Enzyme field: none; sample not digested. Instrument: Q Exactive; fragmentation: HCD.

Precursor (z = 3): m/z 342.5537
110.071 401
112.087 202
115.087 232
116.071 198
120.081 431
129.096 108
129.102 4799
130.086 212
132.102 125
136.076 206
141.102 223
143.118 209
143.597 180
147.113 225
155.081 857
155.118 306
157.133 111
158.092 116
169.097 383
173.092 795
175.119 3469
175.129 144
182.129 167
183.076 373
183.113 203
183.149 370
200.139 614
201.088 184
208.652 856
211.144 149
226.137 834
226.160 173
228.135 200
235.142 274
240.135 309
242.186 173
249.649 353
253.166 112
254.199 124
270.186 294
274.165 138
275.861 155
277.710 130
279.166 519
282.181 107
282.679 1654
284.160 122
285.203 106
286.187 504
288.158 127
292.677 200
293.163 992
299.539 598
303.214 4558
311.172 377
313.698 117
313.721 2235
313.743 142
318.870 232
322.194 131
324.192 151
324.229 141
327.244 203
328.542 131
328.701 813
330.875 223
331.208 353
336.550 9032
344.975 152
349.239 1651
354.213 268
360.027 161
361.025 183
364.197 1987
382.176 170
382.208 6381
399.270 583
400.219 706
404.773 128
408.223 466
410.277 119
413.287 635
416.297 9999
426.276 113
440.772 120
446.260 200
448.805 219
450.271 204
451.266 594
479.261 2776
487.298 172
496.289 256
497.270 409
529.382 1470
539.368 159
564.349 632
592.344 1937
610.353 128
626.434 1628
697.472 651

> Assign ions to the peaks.
175.119	y1 +R
303.214	y2 +K
416.297	y3 +L
208.652	y3^2
529.382	y4 +I
626.434	y5 +P
313.721	y5^2
697.472	y6 +A
349.239	y6^2
413.287	y7^2 +K
275.861	y7^3
448.805	y8^2 +A
299.539	y8^3
201.088	b2 +EA
400.219	b4 +KA
497.270	b5 +P
610.353	b6 +I
158.092	y1-NH3
285.203	y2-H2O
286.187	y2-NH3
143.597	y2-NH3^2
399.270	y3-NH3
200.139	y3-NH3^2
404.773	y7-NH3^2
183.076	b2-H2O
311.172	b3-H2O
382.208	b4-H2O
479.261	b5-H2O
240.135	b5-H2O^2
592.344	b6-H2O
173.092	a2
336.550	precursor-H2O^3
141.102	int(AP-CO)
169.097	int(AP)
183.149	int(PI-CO)
211.144	int(PI)
242.186	int(LK)
282.181	int(API)
324.229	int(PIL)
410.277	int(KAPI)
112.087	Imm-R-NH3

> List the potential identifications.
EAKAPILKR
Chance of being right: 0.99